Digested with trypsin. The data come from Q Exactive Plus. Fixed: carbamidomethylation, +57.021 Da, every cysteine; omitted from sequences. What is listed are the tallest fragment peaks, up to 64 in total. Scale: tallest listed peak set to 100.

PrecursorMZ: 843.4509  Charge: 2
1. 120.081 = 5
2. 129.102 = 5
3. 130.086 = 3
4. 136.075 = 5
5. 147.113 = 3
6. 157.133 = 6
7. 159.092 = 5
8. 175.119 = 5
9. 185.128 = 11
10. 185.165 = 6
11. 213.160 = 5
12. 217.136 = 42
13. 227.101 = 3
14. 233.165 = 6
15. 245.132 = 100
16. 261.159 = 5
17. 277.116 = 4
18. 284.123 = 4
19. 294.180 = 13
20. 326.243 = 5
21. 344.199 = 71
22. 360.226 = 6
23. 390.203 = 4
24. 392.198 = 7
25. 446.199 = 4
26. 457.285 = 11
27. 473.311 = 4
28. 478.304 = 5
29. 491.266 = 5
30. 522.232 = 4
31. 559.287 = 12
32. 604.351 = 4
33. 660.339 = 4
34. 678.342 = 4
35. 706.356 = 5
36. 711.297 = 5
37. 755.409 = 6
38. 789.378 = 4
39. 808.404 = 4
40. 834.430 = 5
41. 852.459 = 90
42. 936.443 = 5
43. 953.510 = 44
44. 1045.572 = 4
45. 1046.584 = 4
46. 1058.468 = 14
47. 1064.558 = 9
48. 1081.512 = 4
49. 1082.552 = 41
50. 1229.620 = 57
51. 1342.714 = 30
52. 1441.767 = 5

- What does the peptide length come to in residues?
  The peptide is 15 residues long.

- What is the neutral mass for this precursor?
  With 1.00728 as the proton mass, (m/z − 1.00728) × 2 = 1684.887 Da.

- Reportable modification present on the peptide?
  The answer is no.

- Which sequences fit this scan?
  MLVLFETPGGYAIFK
Certainty: firm

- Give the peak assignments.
  147.113 = y1; 294.180 = y2; 478.304 = y4; 755.409 = y7; 852.459 = y8; 953.510 = y9; 1082.552 = y10; 1229.620 = y11; 1342.714 = y12; 1441.767 = y13; 245.132 = b2; 344.199 = b3; 457.285 = b4; 604.351 = b5; 834.430 = b7; 129.102 = y1-H2O; 130.086 = y1-NH3; 217.136 = a2; 157.133 = int. AI-CO; 185.128 = int. AI; 185.165 = int. LV-CO; 213.160 = int. LV; 233.165 = int. LF-CO; 261.159 = int. LF; 277.116 = int. FE; 326.243 = int. LVL; 360.226 = int. VLF; 390.203 = int. LFE; 473.311 = int. LVLF; 559.287 = int. PGGYAI; 120.081 = immonium F; 136.075 = immonium Y